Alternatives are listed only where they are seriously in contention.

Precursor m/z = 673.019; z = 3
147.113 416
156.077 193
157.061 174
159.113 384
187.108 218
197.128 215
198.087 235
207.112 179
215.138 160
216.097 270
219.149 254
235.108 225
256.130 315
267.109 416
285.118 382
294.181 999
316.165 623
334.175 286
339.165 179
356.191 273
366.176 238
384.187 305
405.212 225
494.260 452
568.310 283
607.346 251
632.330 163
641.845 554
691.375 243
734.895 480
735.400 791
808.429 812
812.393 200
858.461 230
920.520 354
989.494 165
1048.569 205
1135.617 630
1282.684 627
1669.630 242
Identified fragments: y1 +K at 147.113, y2 +F at 294.181, y4 +AE at 494.260, y5 +I at 607.346, y6 +Q at 735.400, y7 +K[+57.0215] at 920.520, y8 +Q at 1048.569, y9 +S at 1135.617, y9++ at 568.310, y10 +F at 1282.684, y10++ at 641.845, y11++ +V at 691.375, y12++ +S at 734.895, y13++ +F at 808.429, b3 +AGS at 216.097, y3-H2O at 405.212, b3-H2O at 198.087, b4-H2O at 285.118, b5-H2O at 384.187, int(SV-CO) at 159.113, int(SV) at 187.108, int(FS-CO) at 207.112, int(FS) at 235.108, int(SVF-H2O) at 316.165, int(SVF) at 334.175
Candidate peptides:
  AGSSVFSVFSQK[+57.0215]QIAEFK (90%)
Formula: C92H141N23O28; Theoretical neutral mass: 2016.0316 Da; Share of listed intensity explained: 75%; Bond coverage: 13 of 17; Order not shown by the fragments: A1-S3, S4-V5, A15-E16

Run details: The sample material stems from Drosophila melanogaster. Experimental condition: material: flight muscle. The protease used was trypsin. Data were collected with HCD fragmentation on Q Exactive HF.